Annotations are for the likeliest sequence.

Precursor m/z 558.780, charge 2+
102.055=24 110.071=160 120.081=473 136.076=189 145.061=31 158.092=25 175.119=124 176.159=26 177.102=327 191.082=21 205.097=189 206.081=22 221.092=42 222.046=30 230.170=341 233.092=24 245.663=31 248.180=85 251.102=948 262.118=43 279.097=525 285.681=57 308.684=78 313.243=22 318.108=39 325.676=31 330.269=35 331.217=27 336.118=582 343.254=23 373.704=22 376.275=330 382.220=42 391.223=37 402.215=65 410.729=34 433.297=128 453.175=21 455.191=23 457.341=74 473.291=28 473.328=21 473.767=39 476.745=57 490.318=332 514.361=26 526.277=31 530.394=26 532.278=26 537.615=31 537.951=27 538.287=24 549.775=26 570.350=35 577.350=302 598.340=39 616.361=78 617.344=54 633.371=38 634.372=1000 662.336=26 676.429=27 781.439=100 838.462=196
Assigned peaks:
120.081 Imm-F
136.076 Imm-Y
145.061 int(GS)
177.102 int(GF-CO)
205.097 int(GF)
221.092 int(YG)
230.170 tag ion
251.102 a2
262.118 int(GFG)
279.097 b2
308.684 y4-H2O++
318.108 b3-H2O
336.118 b3
376.275 y1
382.220 y5-H2O++
391.223 y5++
410.729 y6-H2O++
473.291 y2-NH3
490.318 y2
549.775 p-H2O++
577.350 y3
616.361 y4-H2O
617.344 y4-NH3
634.372 y4
781.439 y5
838.462 y6
Top candidate: DYGFGSNK[+229.1629], probability 99%
Modifications: a TMT 6/10/11-plex tag on K8
Elemental formula: C47[13C]4H74N11[15N]O16
Matched intensity: 80%
From protein: Carbon monoxide dehydrogenase (cooS, A0ABX6NDV2)
Position in protein: 157-164
Species: Oceanidesulfovibrio marinus

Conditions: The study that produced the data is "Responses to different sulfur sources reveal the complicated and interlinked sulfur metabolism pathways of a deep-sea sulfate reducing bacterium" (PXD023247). Sample from Oceanidesulfovibrio marinus. Digestion was done with trypsin. Instrument and fragmentation method: Q Exactive Plus, HCD.